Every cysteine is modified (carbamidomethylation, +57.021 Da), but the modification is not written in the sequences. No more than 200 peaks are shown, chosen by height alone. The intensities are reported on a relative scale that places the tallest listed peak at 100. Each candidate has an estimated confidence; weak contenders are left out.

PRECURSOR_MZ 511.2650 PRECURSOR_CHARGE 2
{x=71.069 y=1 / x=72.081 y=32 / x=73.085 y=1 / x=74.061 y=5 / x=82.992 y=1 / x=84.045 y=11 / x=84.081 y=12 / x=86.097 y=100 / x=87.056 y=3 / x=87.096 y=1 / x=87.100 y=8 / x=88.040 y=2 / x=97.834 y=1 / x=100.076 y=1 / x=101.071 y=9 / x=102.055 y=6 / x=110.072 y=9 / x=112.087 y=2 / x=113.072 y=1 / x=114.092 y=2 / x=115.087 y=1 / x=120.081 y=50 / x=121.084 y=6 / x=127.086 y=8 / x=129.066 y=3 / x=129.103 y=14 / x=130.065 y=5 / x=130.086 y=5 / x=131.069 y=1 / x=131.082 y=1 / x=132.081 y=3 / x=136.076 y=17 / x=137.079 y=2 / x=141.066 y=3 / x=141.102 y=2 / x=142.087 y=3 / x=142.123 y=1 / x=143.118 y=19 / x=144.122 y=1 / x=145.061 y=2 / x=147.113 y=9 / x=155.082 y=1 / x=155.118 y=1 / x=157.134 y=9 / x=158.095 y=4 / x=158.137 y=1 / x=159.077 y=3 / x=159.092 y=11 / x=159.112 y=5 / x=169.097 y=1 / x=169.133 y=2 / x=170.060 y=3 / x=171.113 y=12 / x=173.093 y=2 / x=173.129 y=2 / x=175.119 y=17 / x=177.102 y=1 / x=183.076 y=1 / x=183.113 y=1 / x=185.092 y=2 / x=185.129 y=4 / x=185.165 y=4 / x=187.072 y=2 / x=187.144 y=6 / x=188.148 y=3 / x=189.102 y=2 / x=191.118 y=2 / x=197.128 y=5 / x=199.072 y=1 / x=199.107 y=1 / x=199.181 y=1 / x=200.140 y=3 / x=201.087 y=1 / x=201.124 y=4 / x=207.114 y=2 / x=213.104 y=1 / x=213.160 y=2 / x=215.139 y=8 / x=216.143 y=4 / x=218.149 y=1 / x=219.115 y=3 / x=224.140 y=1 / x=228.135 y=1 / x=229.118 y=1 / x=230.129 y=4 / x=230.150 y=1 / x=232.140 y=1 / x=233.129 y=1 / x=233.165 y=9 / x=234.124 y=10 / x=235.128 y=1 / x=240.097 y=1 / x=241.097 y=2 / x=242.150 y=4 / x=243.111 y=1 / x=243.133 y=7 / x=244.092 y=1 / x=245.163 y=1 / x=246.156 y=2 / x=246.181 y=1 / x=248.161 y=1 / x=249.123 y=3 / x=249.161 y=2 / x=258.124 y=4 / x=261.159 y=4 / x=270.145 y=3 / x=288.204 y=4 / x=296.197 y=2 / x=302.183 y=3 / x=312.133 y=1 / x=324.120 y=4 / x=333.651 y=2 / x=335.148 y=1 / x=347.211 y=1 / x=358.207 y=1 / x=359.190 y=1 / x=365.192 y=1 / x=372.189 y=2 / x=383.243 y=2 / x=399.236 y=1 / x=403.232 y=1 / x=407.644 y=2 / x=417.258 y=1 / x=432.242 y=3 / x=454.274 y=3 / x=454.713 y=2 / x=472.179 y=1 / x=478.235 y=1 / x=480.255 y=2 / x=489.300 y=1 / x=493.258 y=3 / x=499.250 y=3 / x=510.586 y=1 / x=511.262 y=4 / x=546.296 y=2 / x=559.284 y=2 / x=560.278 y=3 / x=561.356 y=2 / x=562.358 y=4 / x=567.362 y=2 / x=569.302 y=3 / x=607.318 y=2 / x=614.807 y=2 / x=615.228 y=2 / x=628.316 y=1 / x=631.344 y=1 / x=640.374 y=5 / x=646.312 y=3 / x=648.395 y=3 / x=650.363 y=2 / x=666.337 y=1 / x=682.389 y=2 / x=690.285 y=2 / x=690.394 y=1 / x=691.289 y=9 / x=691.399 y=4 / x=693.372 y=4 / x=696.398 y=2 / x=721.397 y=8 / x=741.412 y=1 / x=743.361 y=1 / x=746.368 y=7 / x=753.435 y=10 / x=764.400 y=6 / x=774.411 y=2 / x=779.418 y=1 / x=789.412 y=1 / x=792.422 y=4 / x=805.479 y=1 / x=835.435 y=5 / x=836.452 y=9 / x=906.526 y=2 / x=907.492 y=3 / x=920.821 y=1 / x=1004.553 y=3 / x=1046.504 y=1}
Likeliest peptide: WAAFEAK[Carbamyl]R
Confidence: 0.75
Other contenders: something unlisted [0.25]
Neutral mass: 1020.515 Da
Assignments:
m/z 120.08: immonium F
m/z 175.12: y1+
m/z 159.09: immonium W
m/z 84.05: immonium E-H2O
m/z 764.40: y6+
m/z 102.06: immonium E
m/z 121.08: immonium F M+1
m/z 835.44: y7+
m/z 230.13: a2+
m/z 511.26: prec++
m/z 693.37: y5+
m/z 258.12: b2+
m/z 158.10: y1-NH3+
m/z 112.09: immonium R-NH3
m/z 546.30: y4+
m/z 417.26: y3+

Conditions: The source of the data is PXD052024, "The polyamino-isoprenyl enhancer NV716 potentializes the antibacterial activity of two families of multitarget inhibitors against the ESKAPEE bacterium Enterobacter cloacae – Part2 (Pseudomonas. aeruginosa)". The sample analysed here came from Pseudomonas aeruginosa BWHPSA046. Sample details: strain: PAO1; material: total cell lysate; extract: streptavidin enrichment of desthiobiotin-clicked proteins. Protease used: trypsin. Source instrument: Q Exactive Plus. Fragment peaks have been charge-reduced to 1+ wherever their charge could be determined.